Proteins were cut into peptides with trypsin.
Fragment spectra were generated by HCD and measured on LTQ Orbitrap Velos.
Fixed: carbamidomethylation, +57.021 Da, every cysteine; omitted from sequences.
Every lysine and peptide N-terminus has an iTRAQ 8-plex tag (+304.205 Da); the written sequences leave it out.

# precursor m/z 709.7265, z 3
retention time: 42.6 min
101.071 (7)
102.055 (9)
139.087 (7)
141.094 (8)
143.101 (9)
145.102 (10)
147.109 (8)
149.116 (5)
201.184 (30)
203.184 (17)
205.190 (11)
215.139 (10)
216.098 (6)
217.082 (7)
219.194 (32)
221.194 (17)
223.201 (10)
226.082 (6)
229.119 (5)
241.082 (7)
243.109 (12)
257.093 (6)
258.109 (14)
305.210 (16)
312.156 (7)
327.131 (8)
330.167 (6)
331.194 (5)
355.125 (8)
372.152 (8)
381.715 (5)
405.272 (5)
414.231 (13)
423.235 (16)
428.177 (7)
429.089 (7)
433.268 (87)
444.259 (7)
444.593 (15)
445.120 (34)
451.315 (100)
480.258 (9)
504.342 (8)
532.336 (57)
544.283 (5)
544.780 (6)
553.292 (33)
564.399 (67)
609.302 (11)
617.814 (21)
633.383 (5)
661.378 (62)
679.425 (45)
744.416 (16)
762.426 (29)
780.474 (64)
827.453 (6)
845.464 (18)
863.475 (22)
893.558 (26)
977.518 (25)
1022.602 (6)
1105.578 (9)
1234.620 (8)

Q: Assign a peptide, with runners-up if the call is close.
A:
1) QVETTNQELTDLK (99%)

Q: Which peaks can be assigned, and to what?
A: y1 451.315, y2 564.399, y3 679.425, y4 780.474, y5 893.558, y6 1022.602, b1 433.268, b2 532.336, b3 661.378, b4 762.426, b5 863.475, b6 977.518, b7 1105.578, b8 1234.620, b4-H2O 744.416, b5-H2O 845.464, a1 405.272, a2 504.342, a3 633.383, internal-LT 215.139, internal-TN 216.098, internal-TD 217.082, internal-VE 229.119, internal-NQ 243.109, internal-QE 258.109, internal-VET-H2O 312.156, internal-VET 330.167, internal-NQE 372.152, Imm-Q 101.071, Imm-E 102.055, intact tag 305.210

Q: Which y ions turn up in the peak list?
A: y1, y2, y3, y4, y5 and y6.

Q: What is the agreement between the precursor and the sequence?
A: The m/z calculates to 709.7300, so the error is -4.9 ppm.

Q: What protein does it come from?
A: A-kinase anchoring protein 9 (Akap9, A0A0G2K548, Rattus norvegicus), residues 2365 to 2377.